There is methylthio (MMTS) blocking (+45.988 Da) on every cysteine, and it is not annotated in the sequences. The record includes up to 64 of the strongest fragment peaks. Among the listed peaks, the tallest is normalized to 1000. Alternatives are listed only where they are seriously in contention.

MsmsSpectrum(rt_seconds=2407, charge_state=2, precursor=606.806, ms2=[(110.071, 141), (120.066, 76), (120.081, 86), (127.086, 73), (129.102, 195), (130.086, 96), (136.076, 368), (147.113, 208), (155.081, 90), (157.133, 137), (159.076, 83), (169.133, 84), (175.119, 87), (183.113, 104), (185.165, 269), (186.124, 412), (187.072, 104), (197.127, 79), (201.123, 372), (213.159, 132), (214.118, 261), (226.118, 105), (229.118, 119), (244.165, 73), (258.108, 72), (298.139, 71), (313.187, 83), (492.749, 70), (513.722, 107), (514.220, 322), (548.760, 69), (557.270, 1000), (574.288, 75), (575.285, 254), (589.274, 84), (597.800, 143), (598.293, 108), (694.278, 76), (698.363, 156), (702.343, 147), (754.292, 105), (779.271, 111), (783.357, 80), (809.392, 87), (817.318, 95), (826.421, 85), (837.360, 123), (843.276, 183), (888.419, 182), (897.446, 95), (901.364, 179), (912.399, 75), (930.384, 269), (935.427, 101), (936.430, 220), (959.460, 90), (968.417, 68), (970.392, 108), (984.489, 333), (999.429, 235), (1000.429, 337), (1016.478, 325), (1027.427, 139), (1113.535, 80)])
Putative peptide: EVSAQWDHLK, strong, 95%
Modifications: none
Formula: C54H81N15O17
Calculated mass: 1211.5935 Da
Bonds covered: 4 of 9
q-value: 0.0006
Neutral mass: 1211.597 Da
Order not shown by the fragments: E1-V2, S3-A4, W6-L9
Annotation:
y1 +K	147.113
y5	698.363
y6 +Q	826.421
y8 +SA	984.489
y8++	492.749
b2 +EV	229.118
y1-H2O	129.102
y1-NH3	130.086
y6-NH3	809.392
b3-H2O	298.139
a2	201.123
precursor-H2O++	597.800
precursor-NH3++	598.293
imm H	110.071

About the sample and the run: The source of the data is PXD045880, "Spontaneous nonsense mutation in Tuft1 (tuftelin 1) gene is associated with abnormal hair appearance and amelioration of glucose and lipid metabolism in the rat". The analysed material came from Rattus norvegicus. Sample details: strain: BXH6 recombinant inbred; material: liver; genotype: Tuft1 nonsense mutant. enzyme=trypsin. Data were collected with HCD fragmentation on Orbitrap Exploris 480.